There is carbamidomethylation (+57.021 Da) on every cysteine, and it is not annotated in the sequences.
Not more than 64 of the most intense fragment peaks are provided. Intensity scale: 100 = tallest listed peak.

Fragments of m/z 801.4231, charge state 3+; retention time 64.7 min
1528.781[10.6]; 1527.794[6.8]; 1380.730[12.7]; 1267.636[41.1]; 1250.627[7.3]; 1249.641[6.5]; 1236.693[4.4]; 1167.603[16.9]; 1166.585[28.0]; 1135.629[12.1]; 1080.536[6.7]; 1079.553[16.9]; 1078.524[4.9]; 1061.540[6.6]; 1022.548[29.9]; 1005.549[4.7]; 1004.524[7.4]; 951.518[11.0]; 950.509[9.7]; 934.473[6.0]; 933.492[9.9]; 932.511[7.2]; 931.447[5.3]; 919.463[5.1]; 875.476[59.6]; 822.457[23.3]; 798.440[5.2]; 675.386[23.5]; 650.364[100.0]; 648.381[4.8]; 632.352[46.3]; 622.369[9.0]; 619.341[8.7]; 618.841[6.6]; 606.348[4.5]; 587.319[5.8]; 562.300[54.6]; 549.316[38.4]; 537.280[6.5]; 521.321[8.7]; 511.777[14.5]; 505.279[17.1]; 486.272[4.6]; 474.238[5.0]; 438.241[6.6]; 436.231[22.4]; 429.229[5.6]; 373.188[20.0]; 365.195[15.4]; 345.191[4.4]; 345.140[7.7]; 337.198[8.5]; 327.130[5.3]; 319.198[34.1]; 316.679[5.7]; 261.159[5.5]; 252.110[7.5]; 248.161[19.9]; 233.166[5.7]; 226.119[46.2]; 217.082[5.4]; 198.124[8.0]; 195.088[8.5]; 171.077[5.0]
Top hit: HGGIALTPQFLTSEQFLGWATK, near certain, 99%
PTMs: none
Formula: C112H168N28O31
Theoretical neutral mass: 2401.2430 Da
Organism: Gibberella zeae
Precursor neutral mass: 2401.247 Da
Order taken from the database: H1-G2, P8-Q9, T21-K22
Annotation: 195.09 [b2], 198.12 [internal PQ-CO], 217.08 [internal SE], 226.12 [internal PQ], 233.17 [internal FL-CO], 248.16 [y2], 252.11 [b3], 261.16 [internal FL], 316.68 [b7-H2O^2+], 319.20 [y3], 327.13 [internal SEQ-H2O], 337.20 [a4], 345.14 [internal SEQ], 365.20 [b4], 373.19 [internal PQF], 436.23 [b5], 438.24 [b9^2+], 474.24 [internal TPQF], 486.27 [internal PQFL], 505.28 [y4], 511.78 [b10^2+], 521.32 [a6], 549.32 [b6], 562.30 [y5], 587.32 [internal PQFLT], 618.84 [b12^2+], 619.34 [b12^2+ isotope], 622.37 [a7], 632.35 [b7-H2O], 650.36 [b7], 675.39 [y6], 822.46 [y7], 875.48 [b9], 932.51 [y8-H2O], 933.49 [y8-NH3], 950.51 [y8], 951.52 [y8 isotope], 1022.55 [b10], 1061.54 [y9-H2O], 1079.55 [y9], 1135.63 [b11], 1166.59 [y10], 1267.64 [y11], 1380.73 [y12], 1527.79 [y13]

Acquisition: The material is from Fusarium graminearum. Conditions of this sample: extract: stress granule-enriched fraction. Peptides were generated by digestion with trypsin. The mass spectrometer used for acquisition was Q Exactive.